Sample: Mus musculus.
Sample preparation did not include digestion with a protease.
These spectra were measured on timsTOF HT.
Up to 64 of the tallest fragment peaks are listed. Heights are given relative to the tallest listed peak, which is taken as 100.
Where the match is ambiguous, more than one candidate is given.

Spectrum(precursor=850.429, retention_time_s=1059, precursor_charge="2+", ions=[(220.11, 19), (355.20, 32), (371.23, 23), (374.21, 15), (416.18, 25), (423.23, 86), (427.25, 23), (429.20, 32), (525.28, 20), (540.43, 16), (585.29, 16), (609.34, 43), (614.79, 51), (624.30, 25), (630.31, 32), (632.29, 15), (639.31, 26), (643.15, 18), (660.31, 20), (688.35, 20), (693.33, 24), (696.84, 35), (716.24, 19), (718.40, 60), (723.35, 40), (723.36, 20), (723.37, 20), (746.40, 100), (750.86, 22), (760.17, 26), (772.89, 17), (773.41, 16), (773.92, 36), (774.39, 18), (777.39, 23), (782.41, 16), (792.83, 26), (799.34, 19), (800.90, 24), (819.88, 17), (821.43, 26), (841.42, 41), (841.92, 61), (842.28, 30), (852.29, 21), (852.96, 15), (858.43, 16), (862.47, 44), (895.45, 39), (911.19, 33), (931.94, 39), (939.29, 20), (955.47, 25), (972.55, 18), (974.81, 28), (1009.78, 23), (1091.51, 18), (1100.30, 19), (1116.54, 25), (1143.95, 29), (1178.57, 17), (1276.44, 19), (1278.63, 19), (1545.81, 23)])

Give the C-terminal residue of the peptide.
Histidine [H].

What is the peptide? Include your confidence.
VTLASHHPADFTPAVH
How sure: high

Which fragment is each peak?
423.23 -> y4 | 429.20 -> y8(2+) | 609.34 -> b6 | 614.79 -> y11(2+) | 630.31 -> b12-H2O(2+) | 639.31 -> b12(2+) | 723.36 -> b14(2+) | 746.40 -> b7 | 772.89 -> b15(2+) | 800.90 -> y15(2+) | 841.42 -> p-H2O(2+) | 841.92 -> p-NH3(2+) | 1091.51 -> y10

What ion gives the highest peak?
Identity of m/z 746.40: b7 - the first 7 residues (VTLASHH), charge 1+.

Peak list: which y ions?
y4, y8, y10, y11 and y15.